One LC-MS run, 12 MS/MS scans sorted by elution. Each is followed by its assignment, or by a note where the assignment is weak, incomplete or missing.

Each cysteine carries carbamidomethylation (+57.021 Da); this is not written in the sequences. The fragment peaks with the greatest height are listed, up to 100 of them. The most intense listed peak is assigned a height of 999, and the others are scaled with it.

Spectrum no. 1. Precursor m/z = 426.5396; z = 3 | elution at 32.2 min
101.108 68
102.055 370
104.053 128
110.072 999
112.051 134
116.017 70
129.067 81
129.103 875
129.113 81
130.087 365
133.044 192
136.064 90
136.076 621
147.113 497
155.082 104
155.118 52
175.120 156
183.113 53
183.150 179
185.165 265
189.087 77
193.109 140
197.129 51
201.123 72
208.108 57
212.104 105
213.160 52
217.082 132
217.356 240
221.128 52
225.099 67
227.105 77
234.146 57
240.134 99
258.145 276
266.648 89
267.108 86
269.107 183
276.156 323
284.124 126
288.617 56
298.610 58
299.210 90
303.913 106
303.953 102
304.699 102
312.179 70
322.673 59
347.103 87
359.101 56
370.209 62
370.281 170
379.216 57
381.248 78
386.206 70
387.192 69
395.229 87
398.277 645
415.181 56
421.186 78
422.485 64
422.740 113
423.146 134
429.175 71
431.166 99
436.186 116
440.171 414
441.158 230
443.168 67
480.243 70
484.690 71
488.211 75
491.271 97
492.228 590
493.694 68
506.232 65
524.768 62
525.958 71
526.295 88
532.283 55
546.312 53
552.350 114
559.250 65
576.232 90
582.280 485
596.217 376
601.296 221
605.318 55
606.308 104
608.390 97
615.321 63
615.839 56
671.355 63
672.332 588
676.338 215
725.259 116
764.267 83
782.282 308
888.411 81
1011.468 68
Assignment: KVAVPGECCEK as its M+1 isotope (firm)
Modifications: only the fixed ones
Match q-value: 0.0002
Precursor neutral mass: 1276.597 Da (M+1 peak)
What each peak is: 129.103 y1-H2O; 398.277 b4; 492.228 b9-H2O(2+); 147.113 y1; 440.171 y7(2+); 596.217 y4; 102.055 Imm-E; 130.087 y1-NH3; 276.156 y2; 782.282 y6; 258.145 y2-H2O; 133.044 Imm-C(cam); 370.281 a4; 284.124 int(PGE); 436.186 y3; 725.259 y5; 552.350 b6; 431.166 y7-H2O(2+); 299.210 b3; 347.103 int(GEC); 764.267 y6-H2O; 381.248 b4-NH3; 101.108 a1; 298.610 y4(2+)

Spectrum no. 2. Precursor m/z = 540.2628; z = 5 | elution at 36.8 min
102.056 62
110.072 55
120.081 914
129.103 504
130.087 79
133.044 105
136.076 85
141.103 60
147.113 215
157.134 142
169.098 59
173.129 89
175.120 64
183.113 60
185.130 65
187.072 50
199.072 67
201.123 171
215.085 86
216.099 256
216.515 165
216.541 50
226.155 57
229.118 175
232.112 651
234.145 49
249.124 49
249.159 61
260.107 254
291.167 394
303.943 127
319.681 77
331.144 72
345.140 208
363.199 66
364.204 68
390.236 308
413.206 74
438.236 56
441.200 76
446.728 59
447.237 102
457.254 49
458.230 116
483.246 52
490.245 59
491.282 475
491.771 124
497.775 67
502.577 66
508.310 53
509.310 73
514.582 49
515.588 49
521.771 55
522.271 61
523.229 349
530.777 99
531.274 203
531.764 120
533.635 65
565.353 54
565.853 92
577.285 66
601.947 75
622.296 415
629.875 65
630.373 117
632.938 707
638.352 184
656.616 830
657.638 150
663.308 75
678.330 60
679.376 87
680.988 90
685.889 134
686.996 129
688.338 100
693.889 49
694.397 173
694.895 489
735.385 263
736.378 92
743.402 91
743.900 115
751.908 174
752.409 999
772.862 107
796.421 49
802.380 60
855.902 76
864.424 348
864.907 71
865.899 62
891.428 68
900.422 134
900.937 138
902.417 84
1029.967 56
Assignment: CVACEASKPTHKPHEAPSAFTVGSK as its M+1 isotope (firm)
Modifications: only the fixed ones
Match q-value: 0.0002
Precursor neutral mass: 2696.278 Da (M+1 peak)
What each peak is: 120.081 Imm-F; 232.112 a2; 129.103 y1-H2O; 491.282 y5; 291.167 y3; 390.236 y4; 260.107 b2; 147.113 y1; 638.352 y6; 686.996 b19(3+); 133.044 a1; 447.237 y9(2+); 902.417 b16(2+); 130.087 y1-NH3; 319.681 y6(2+); 663.308 b18(3+); 601.947 b16(3+); 331.144 b3; 102.056 Imm-E; 802.380 b14(2+); 438.236 y9-H2O(2+); 110.072 Imm-H; 796.421 y8; 234.145 y2

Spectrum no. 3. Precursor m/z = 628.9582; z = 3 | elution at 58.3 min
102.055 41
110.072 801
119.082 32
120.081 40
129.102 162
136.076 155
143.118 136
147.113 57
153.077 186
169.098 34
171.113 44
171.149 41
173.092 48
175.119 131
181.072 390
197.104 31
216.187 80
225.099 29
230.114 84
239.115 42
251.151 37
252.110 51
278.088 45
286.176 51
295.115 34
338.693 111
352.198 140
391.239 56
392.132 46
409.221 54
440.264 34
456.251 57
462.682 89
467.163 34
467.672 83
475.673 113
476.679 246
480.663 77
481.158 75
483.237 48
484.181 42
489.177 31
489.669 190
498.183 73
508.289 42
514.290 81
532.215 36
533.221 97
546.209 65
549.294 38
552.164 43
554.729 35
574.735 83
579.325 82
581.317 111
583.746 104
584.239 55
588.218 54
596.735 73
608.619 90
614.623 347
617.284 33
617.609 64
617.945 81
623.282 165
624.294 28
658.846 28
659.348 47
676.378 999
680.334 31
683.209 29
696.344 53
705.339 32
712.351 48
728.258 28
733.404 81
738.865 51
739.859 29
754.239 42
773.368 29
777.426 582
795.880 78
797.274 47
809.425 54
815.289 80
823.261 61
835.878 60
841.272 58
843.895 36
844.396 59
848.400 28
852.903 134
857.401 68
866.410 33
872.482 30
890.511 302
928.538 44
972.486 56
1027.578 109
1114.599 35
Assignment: [+43.0058]-HNNCMASHLTPAVYAR (good)
Modifications: carbamylation on the N-terminus
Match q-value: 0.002
Precursor neutral mass: 1883.853 Da
What each peak is: 676.378 y6; 110.072 Imm-H; 777.426 y7; 181.072 b1; 890.511 y8; 489.669 b8-NH3(2+); 153.077 a1; 623.282 precursor-NH3(3+); 136.076 Imm-Y; 352.198 int(HLT); 143.118 int(AV-CO); 852.903 y15(2+); 175.119 y1; 338.693 y6(2+); 1027.578 y9; 579.325 y5; 514.290 y9(2+); 795.880 y14(2+); 498.183 b8(2+); 596.735 b10-NH3(2+); 546.209 b9-NH3(2+); 844.396 y15-NH3(2+); 841.272 b7-NH3; 409.221 y3; 738.865 y13(2+); 659.348 y6-NH3; 392.132 b3-NH3; 278.088 b2-NH3; 171.113 int(AV); 552.164 b4-NH3; 508.289 y4; 754.239 b6-NH3; 549.294 y10-NH3(2+); 251.151 int(HL); 843.895 y15-H2O(2+); 554.729 b9(2+); 1114.599 y10; 169.098 int(PA); 295.115 b2; 197.104 int(SH-CO); 489.177 b8-H2O(2+); 683.209 b5-NH3; 225.099 int(SH); 658.846 y12(2+)

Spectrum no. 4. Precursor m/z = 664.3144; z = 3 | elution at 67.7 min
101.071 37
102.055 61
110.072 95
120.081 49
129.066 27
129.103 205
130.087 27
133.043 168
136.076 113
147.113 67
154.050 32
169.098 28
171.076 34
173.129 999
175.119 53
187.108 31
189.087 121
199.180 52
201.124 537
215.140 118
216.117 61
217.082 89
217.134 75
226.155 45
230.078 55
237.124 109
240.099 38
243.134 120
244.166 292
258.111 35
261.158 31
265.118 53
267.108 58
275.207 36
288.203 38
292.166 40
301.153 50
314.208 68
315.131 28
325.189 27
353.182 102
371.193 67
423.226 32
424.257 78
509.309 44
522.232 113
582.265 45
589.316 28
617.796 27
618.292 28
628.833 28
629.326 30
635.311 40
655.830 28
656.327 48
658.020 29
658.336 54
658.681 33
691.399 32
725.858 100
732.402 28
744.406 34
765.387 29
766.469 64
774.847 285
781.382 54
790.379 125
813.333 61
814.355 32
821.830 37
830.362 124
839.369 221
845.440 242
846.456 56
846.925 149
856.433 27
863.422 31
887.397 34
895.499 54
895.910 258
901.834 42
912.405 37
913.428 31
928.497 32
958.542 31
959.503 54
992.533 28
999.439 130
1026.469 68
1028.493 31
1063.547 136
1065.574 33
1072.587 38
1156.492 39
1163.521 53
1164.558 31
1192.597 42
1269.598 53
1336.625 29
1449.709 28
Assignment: SLLEGQEAHYNNLPT[+79.9663]PK (good)
Modifications: phosphorylation on T15
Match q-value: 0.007
Precursor neutral mass: 1989.921 Da
What each peak is: 173.129 a2; 201.124 b2; 244.166 y2; 774.847 y13(2+); 895.910 y15(2+); 839.369 y14(2+); 129.103 y1-H2O; 846.925 y15-H3PO4(2+); 790.379 y14-H3PO4(2+); 830.362 y14-H2O(2+); 243.134 int(LE); 215.140 int(LE-CO); 136.076 Imm-Y; 522.232 y4; 725.858 y13-H3PO4(2+); 110.072 Imm-H; 424.257 y4-H3PO4; 1026.469 y8; 314.208 b3; 147.113 y1; 102.055 Imm-E; 1163.521 y9; 582.265 y9(2+); 226.155 y2-H2O; 635.311 y5; 240.099 int(QE-H2O); 101.071 Imm-Q; 258.111 int(QE); 887.397 y15-NH3(2+); 928.497 y8-H3PO4; 618.292 y5-NH3; 315.131 int(EGQ); 325.189 int(NLP); 130.087 y1-NH3

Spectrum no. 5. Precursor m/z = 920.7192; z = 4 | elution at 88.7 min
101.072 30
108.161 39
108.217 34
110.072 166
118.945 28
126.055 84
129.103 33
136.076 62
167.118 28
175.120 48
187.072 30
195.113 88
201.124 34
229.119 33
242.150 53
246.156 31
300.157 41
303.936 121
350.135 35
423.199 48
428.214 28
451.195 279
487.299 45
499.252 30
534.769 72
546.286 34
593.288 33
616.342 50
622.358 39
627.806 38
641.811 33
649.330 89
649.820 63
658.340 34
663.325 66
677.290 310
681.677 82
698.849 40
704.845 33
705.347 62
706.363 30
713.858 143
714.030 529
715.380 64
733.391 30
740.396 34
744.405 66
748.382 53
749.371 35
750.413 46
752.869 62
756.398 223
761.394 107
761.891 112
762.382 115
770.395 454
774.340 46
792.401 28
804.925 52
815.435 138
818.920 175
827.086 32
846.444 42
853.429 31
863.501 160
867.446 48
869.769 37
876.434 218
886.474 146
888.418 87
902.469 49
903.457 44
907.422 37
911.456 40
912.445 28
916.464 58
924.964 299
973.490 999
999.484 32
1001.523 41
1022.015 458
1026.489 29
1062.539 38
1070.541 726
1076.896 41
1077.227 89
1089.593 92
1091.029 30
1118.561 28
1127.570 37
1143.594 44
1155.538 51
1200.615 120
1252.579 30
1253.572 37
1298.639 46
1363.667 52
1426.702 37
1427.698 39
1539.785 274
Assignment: [+43.0058]-AAEHPEPPKGELQLPPPPPPGHYGAWAAQELQAR (speculative); else AAEHPEPPK[+43.0058]GELQLPPPPPPGHYGAWAAQELQAR (speculative)
Precursor neutral mass: 3678.848 Da
What each peak is (best match): 973.490 y18(2+); 1070.541 y20(2+); 714.030 y20(3+); 1022.015 y19(2+); 924.964 y17(2+); 876.434 y16(2+); 110.072 Imm-H; 886.474 y8; 815.435 y7; 1200.615 y11; 762.382 b14-NH3(2+); 761.891 b14-H2O(2+); 649.330 y18(3+); 1077.227 y30(3+) M+1; 195.113 int(PP); 681.677 y19(3+); 744.405 y6; 136.076 Imm-Y; 705.347 b13-H2O(2+); 916.464 b17(2+); 242.150 int(LQ); 1363.667 y12; 616.342 y5; 175.120 y1; 487.299 y4; 1143.594 y10; 300.157 y5-NH3(2+); 1001.523 y28(3+); 1076.896 y30(3+); 1427.698 b13; 622.358 int(PPKGEL); 641.811 b12-NH3(2+); 246.156 y2; 101.072 Imm-Q; 499.252 int(QELQ); 187.072 int(GE); 167.118 int(PP-CO); 428.214 int(GELQ); 1118.561 y21-NH3(2+)

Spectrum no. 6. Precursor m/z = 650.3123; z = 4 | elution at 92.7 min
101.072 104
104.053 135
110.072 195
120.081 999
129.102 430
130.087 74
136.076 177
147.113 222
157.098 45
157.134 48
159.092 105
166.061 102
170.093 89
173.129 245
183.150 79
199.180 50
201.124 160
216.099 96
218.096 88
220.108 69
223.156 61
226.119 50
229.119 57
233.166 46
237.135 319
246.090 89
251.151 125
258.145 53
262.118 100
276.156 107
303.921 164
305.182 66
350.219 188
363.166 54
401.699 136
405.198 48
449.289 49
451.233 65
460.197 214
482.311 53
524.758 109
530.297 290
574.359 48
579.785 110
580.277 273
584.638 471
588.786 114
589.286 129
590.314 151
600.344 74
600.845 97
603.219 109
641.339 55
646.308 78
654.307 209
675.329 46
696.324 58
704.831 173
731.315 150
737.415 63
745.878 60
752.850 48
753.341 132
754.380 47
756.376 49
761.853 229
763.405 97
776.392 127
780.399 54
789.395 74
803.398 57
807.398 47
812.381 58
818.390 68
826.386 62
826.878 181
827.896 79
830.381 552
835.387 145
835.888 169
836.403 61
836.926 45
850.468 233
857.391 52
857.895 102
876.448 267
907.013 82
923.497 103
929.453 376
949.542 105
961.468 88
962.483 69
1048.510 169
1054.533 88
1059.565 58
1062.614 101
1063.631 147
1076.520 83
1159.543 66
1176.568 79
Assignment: FD[-18.0106]GWDKVVFNTMQSGQWGKEEK (tentative); else FDGWD[-18.0106]KVVFNTMQSGQWGKEEK (tentative)
Precursor neutral mass: 2597.220 Da
What each peak is (best match): 120.081 Imm-F; 830.381 b7; 129.102 y1-H2O; 929.453 b8; 580.277 y10-NH3(2+); 761.853 y13(2+); 147.113 y1; 654.307 y11(2+); 826.878 y14-NH3(2+); 704.831 y12(2+); 1048.510 y9; 835.888 y14(2+) M+1; 590.314 y5; 731.315 b6; 835.387 y14(2+); 104.053 Imm-M; 753.341 y13-NH3(2+); 589.286 y20(4+); 776.392 y6; 588.786 y10(2+); 579.785 y10-H2O(2+); 524.758 y9(2+); 603.219 b5; 276.156 y2; 159.092 Imm-W; 101.072 Imm-Q; 262.118 int(FN); 216.099 int(NT); 961.468 y8; 1076.520 b9; 1176.568 y10; 646.308 b11(2+); 130.087 y1-NH3; 1159.543 y10-NH3; 826.386 y14-H2O(2+); 696.324 y12-NH3(2+); 812.381 b7-H2O; 363.166 int(FNT); 258.145 y2-H2O; 752.850 y13-H2O(2+); 405.198 y3

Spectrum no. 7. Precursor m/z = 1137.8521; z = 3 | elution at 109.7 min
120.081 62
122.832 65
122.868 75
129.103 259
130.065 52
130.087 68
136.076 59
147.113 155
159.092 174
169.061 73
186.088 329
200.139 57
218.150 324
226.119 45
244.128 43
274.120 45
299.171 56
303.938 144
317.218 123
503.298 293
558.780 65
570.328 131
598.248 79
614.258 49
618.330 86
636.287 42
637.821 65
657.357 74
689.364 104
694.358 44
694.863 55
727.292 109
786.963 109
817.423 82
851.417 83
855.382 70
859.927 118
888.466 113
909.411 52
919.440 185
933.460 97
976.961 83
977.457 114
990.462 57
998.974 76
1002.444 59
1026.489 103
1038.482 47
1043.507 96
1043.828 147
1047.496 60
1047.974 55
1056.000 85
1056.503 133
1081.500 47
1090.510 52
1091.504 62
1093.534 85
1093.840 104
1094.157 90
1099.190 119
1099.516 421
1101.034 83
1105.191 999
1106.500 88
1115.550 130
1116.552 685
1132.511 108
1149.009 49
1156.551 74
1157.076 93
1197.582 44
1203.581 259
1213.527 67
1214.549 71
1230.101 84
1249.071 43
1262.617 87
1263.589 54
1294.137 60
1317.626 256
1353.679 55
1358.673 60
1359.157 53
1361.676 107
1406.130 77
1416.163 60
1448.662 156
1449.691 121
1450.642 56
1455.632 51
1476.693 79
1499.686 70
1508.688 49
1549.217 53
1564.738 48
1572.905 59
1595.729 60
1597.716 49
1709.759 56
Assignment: GQLS[+79.9663]DDEKFLFVDKNFMNSPMAQADWVAK (good)
Modifications: phosphorylation on S4
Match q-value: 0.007
Precursor neutral mass: 3410.534 Da
What each peak is: 1105.191 precursor-H3PO4(3+); 1116.552 y10; 1099.516 y10-NH3; 186.088 b2; 218.150 y2; 503.298 y4; 129.103 y1-H2O; 1203.581 y11; 1317.626 y12; 919.440 y16(2+); 159.092 Imm-W; 1448.662 y13; 147.113 y1; 1056.503 b18-H3PO4(2+) M+1; 1115.550 b10-H3PO4; 317.218 y3; 859.927 b15-H3PO4(2+); 977.457 y17(2+) M+1; 888.466 y8; 727.292 b7-H3PO4; 1361.676 b12-H3PO4; 689.364 y6; 1026.489 y18(2+); 933.460 b16-H3PO4(2+); 1262.617 b11-H3PO4; 618.330 y5; 1056.000 b18-H3PO4(2+); 1230.101 y21(2+); 976.961 y17(2+); 817.423 y7; 598.248 b6-H3PO4; 1476.693 b13-H3PO4; 1406.130 b25-H3PO4(2+); 998.974 b17-H3PO4(2+); 1156.551 y20(2+); 169.061 b2-NH3; 855.382 y15(2+); 130.087 y1-NH3; 1213.527 b10; 558.780 y10(2+); 120.081 Imm-F; 1091.504 y19-NH3(2+); 1595.729 y14; 1294.137 y22(2+); 1416.163 y24(2+); 1358.673 y23(2+); 1002.444 b9-H3PO4; 200.139 y2-H2O; 1709.759 y15; 299.171 b3; 1047.974 b17(2+); 614.258 int(PMAQAD); 1597.716 b27(2+); 1564.738 y27-H3PO4(2+); 244.128 int(DK); 1249.071 b22-H3PO4(2+)

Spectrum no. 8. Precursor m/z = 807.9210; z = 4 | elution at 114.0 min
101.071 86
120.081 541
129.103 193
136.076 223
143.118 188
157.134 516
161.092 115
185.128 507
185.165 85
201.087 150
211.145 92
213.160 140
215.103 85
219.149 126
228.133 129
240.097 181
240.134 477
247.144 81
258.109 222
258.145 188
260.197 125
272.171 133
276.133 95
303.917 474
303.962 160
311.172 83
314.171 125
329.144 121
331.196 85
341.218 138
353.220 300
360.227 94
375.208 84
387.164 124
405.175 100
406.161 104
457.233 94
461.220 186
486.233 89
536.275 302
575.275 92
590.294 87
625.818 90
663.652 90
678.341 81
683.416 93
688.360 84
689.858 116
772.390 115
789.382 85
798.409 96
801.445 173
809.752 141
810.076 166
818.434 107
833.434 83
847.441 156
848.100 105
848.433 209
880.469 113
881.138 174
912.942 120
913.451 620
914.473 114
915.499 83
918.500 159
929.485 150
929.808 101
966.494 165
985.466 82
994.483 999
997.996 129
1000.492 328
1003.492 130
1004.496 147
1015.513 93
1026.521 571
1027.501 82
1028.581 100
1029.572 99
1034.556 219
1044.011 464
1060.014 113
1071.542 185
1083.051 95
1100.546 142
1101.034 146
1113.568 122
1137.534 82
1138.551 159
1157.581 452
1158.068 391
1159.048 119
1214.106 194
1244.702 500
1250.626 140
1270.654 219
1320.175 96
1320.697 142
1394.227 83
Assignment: LAEQFVLLNLVYETTDKHLSPDGQ[-17.0265]YVPR (speculative); else LAEQFVLLN[-17.0265]LVYETTDKHLSPDGQYVPR (speculative)
Precursor neutral mass: 3227.655 Da
What each peak is (best match): 913.451 y16(2+); 120.081 Imm-F; 157.134 a2; 185.128 b2; 1158.068 y20(2+); 136.076 Imm-Y; 801.445 b7; 810.076 y21(3+); 1101.034 y19(2+); 1320.697 y23(2+); 341.218 int(LLN); 272.171 y2; 314.171 b3; 387.164 int(EQF-H2O); 329.144 int(AEQ); 772.390 y20(3+); 929.808 y24(3+); 1028.581 b9; 405.175 int(EQF); 798.409 y14(2+); 360.227 int(FVL); 1015.513 y26(3+); 663.652 y17(3+); 101.071 Imm-Q; 789.382 y14-H2O(2+); 688.360 b6; 1394.227 y24(2+)

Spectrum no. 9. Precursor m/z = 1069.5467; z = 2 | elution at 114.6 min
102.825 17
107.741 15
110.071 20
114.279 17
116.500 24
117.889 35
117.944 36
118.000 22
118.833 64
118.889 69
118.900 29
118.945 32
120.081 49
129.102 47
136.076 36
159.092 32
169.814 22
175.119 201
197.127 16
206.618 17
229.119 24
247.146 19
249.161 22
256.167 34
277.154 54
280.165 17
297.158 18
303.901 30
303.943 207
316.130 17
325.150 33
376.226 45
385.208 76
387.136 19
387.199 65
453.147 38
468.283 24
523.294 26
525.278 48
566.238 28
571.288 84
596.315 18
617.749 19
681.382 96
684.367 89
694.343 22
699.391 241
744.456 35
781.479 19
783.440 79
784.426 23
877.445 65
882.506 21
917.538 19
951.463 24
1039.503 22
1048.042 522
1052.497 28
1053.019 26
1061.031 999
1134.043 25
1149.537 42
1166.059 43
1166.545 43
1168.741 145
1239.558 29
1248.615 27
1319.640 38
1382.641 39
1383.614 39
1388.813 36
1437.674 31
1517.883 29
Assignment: [+43.0058]-LVEWIVVQCGPDVGRPDR (good)
Modifications: carbamylation on the N-terminus
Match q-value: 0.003
Precursor neutral mass: 2137.079 Da
What each peak is: 1061.031 precursor-NH3(2+); 699.391 y6; 175.119 y1; 681.382 y6-H2O; 684.367 b5; 571.288 b4; 783.440 b6; 385.208 b3; 387.199 y3; 877.445 y15(2+); 525.278 int(PDVGR); 129.102 a1; 256.167 b2; 159.092 Imm-W; 1239.558 y11-NH3; 229.119 int(VE); 951.463 y9-NH3; 882.506 b7; 316.130 int(EW)

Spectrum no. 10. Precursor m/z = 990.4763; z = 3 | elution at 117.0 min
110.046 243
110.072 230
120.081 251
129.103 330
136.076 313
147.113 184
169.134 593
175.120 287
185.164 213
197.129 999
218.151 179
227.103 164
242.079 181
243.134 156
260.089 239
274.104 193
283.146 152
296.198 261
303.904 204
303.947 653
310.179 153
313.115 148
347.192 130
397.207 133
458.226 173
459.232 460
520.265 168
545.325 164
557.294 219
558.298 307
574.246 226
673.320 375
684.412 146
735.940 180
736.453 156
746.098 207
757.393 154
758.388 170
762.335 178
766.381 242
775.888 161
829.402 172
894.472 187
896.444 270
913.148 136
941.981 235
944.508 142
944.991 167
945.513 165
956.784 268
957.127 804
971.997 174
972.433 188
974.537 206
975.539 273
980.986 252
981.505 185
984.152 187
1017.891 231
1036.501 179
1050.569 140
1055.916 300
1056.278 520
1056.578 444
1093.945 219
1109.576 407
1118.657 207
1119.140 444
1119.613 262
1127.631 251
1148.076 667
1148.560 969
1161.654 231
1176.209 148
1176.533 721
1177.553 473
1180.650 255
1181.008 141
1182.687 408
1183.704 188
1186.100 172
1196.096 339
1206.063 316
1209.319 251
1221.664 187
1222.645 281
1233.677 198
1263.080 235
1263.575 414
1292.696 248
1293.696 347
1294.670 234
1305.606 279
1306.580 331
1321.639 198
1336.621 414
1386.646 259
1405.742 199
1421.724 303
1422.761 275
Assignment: VPVFDDPAEDLLTHLEPTCAAMEAAVR as its M+2 isotope (good)
Modifications: only the fixed ones
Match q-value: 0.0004
Precursor neutral mass: 2968.407 Da (M+2 peak)
What each peak is: 197.129 b2; 1176.533 y11; 1148.076 y21(2+); 169.134 a2; 1336.621 y24(2+); 1263.575 y23(2+) M+1; 673.320 b6; 558.298 b5; 175.120 y1; 1305.606 y12; 896.444 b16(2+); 296.198 b3; 120.081 Imm-F; 766.381 b14-H2O(2+); 941.981 y17(2+); 1263.080 y23(2+); 110.072 Imm-H; 984.152 precursor-NH3(3+)

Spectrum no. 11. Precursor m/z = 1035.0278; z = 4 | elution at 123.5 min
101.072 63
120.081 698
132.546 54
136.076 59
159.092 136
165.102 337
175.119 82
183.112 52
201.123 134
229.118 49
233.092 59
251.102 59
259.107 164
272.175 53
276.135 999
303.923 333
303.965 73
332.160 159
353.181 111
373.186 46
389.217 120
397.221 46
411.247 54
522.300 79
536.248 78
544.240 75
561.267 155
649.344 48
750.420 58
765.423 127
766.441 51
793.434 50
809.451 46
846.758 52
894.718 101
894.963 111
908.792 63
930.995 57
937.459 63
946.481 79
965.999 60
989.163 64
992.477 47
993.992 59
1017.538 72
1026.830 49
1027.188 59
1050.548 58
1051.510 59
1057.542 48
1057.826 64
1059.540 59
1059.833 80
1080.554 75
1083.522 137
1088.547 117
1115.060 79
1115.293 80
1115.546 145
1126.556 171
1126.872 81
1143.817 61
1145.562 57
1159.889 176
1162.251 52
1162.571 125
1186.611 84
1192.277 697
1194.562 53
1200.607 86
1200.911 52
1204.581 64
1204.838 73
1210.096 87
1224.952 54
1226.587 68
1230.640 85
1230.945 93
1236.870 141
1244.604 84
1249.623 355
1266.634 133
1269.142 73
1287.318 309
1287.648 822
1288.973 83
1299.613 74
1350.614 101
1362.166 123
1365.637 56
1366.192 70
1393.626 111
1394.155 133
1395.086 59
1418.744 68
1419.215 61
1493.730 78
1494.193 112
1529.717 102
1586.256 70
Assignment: FQLGDPTLNALEIWGAEYQESNALLLRPSDRDFLSR as its M+2 isotope (tentative); else FQLGDPTLNALEIWGAEYQESN[+0.9840]ALLLRPSDRDFLSR as its M+1 isotope (speculative); else FQLGDPTLN[+0.9840]ALEIWGAEYQESNALLLRPSDRDFLSR as its M+1 isotope (speculative)
Precursor neutral mass: 4136.082 Da (M+2 peak)
What each peak is (best match): 276.135 b2; 1287.648 y34(3+) M+1; 120.081 Imm-F; 1192.277 y31(3+); 1249.623 y33(3+); 1287.318 y34(3+); 259.107 b2-NH3; 561.267 b5; 159.092 Imm-W; 1362.166 y23(2+); 389.217 b3; 1088.547 y28(3+); 1230.640 y32(3+); 175.119 y1; 522.300 y4; 544.240 b5-NH3; 1269.142 y22(2+); 1418.744 y24(2+); 989.163 y25(3+); 101.072 Imm-Q; 136.076 Imm-Y; 1050.548 y27(3+); 793.434 y6; 1057.542 b10; 397.221 y6(2+)

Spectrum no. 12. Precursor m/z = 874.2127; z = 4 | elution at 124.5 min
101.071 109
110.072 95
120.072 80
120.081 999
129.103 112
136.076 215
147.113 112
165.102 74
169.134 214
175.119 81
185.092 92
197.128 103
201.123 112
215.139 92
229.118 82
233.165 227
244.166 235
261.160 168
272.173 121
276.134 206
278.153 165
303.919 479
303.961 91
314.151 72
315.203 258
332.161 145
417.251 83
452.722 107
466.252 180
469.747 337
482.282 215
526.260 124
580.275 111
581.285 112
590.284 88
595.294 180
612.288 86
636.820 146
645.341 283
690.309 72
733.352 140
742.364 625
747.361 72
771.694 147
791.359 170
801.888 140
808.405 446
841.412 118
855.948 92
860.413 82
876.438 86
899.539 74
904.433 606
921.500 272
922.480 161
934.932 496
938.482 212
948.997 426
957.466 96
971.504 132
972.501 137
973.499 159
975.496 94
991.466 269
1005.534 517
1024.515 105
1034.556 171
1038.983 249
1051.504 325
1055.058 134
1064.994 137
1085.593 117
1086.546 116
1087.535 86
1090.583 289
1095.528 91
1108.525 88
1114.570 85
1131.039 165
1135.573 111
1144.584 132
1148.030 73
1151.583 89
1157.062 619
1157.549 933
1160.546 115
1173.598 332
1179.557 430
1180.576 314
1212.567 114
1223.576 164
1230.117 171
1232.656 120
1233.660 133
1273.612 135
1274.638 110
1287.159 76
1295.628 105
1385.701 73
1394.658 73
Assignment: DLNSYLEDKVYLAGHNITLADILLYYGLHR as its M+1 isotope (fair); else DLN[+0.9840]SYLEDKVYLAGHNITLADILLYYGLHR (speculative)
Precursor neutral mass: 3492.822 Da (M+1 peak)
What each peak is (best match): 808.405 y6; 1173.598 b21(2+); 645.341 y5; 921.500 y7; 136.076 Imm-Y; 482.282 y4; 1230.117 b22(2+); 973.499 b17(2+); 1160.546 b10-NH3; 201.123 a2; 580.275 b10-H2O(2+); 110.072 Imm-H; 229.118 b2; 175.119 y1

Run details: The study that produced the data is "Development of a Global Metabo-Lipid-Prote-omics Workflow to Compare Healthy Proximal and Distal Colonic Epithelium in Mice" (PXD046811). The biological material was derived from Mus musculus. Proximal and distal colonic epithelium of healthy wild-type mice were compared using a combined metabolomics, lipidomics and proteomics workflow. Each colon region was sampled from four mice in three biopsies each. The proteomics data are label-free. Sample conditions: genotype: wild type; health: healthy. The digestion used trypsin. Instrument: Q Exactive HF-X, HCD.